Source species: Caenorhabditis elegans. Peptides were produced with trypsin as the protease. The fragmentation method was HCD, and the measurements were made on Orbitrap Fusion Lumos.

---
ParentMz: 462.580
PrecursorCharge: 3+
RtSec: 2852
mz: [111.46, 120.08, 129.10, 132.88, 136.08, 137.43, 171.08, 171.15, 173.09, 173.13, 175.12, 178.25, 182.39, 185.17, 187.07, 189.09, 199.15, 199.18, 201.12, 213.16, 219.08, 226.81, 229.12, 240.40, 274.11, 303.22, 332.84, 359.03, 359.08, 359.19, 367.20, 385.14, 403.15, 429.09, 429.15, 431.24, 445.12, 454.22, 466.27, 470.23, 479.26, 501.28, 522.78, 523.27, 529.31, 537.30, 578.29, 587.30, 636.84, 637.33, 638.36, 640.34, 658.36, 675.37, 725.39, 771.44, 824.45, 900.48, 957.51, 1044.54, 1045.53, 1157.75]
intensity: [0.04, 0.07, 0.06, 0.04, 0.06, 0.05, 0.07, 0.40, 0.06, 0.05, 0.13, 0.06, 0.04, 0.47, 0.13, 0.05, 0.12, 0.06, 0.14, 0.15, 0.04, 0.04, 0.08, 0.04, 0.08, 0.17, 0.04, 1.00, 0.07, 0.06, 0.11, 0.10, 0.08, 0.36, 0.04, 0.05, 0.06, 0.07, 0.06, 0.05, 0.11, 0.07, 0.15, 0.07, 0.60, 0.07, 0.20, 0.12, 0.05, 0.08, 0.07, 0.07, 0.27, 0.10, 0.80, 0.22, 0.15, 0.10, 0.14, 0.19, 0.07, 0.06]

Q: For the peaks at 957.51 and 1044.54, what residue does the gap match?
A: gap=87.03; residue=serine (S); residue mass=87.03

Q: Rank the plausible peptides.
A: IVESGEIEPEKR
Conf.: 99%

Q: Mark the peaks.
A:
175.12  y1
303.22  y2
529.31  y4
658.36  y5
771.44  y6
900.48  y7
957.51  y8
479.26  y8++
1044.54  y9
522.78  y9++
587.30  y10++
636.84  y11++
213.16  b2
640.34  y5-H2O
578.29  y10-H2O++
185.17  a2
274.11  internal ESG
403.15  internal ESGE